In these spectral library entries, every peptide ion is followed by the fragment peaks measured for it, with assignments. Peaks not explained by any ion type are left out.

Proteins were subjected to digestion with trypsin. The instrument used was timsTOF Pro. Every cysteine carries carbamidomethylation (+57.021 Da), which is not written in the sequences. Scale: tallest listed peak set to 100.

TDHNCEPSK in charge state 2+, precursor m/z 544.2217
331.195	38	y3
442.224	60	y4-H2O
493.707	63	y8++
535.715	100	prec-NH3++
628.213	63	b5
716.298	59	y6-H2O
734.308	77	y6
757.246	45	b6
924.315	33	b8-NH3
Probability: 0.95